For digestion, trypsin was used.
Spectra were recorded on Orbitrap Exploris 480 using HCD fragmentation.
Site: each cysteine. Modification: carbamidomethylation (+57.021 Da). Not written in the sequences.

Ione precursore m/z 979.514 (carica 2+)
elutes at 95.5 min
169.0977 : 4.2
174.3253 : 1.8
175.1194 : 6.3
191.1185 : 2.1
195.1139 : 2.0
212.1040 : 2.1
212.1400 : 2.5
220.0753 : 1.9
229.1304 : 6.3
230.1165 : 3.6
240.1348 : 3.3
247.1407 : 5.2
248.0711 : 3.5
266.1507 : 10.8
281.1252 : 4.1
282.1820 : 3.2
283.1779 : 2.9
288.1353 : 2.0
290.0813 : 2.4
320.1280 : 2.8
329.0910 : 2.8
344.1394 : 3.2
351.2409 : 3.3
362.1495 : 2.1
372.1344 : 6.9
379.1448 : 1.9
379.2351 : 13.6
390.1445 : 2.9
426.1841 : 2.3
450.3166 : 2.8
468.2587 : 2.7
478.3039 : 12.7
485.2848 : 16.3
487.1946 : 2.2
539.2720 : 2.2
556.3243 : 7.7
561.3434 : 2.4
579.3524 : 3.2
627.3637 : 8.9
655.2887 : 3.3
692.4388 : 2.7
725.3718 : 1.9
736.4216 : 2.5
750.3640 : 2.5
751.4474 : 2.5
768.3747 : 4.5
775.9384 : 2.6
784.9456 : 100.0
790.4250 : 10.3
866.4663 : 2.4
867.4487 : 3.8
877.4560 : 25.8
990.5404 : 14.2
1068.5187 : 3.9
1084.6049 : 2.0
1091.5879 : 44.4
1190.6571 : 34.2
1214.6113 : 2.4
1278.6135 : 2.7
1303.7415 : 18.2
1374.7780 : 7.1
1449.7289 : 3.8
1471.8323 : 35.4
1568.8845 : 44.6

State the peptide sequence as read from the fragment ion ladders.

Since the precursor at m/z 979.514 has charge 2+, its neutral mass is 1957.013 Da.

Series: y; read from: C-terminus; start: water plus a proton (19.018):
y1 175.1194: +156.1016 = R
y? 485.2848: +310.1654 = a stretch of undetermined residues
y? 556.3243: +71.0395 = A
y? 627.3637: +71.0394 = A
y? 790.4250: +163.0613 = Y
y? 877.4560: +87.0310 = S
y? 990.5404: +113.0844 = L/I
y? 1091.5879: +101.0475 = T
y? 1190.6571: +99.0692 = V
y? 1303.7415: +113.0844 = L/I
y? 1374.7780: +71.0365 = A
y? 1471.8323: +97.0543 = P
y? 1568.8845: +97.0522 = P
Delta (MH+ - last y): 389.14 = a stretch of undetermined residues

The b ladder begins at 1.007 (a proton) and is read from the N-terminus:
b? 230.1165: +229.1092 = tentatively Q + T, order unknown
b? 390.1445: +160.0280 = C(+57.02)
b? 487.1946: +97.0501 = P
b? 655.2887: +168.0941 = tentatively A + P, order unknown
b? 768.3747: +113.0860 = L/I
b? 867.4487: +99.0740 = V

These singly charged ions give only part of the sequence: {229.1092}CPPALVTLSYAA{310.1654}R. Read L as L or I.

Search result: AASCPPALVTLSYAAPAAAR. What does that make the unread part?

229.1092: AAS, 229.106 by calculation
310.1654: PAAA, 310.164 by calculation
The peptide's calculated mass is 1957.009 Da.

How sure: 0.99
Assignments:
- 169.10: int(PA)
- 175.12: y1
- 195.11: int(PP)
- 212.10: b3-H2O
- 220.08: int(SC-CO)
- 229.13: y2-NH3
- 230.12: b3
- 240.13: int(AAP)
- 248.07: int(SC)
- 266.15: int(PPA)
- 282.18: int(PAL)
- 362.15: a4
- 372.13: b4-H2O
- 379.24: int(PPAL)
- 390.14: b4
- 426.18: int(CPPA)
- 468.26: y5-NH3
- 478.30: int(PPALV)
- 485.28: y5
- 487.19: b5
- 556.32: y6
- 579.35: int(PPALVT)
- 627.36: y7
- 655.29: b7
- 736.42: y15 2+
- 750.36: b8-H2O
- 768.37: b8
- 775.94: y16-H2O 2+
- 784.95: y16 2+
- 790.43: y8
- 867.45: b9
- 877.46: y9
- 990.54: y10
- 1091.59: y11
- 1190.66: y12
- 1303.74: y13
- 1374.78: y14
- 1471.83: y15
- 1568.88: y16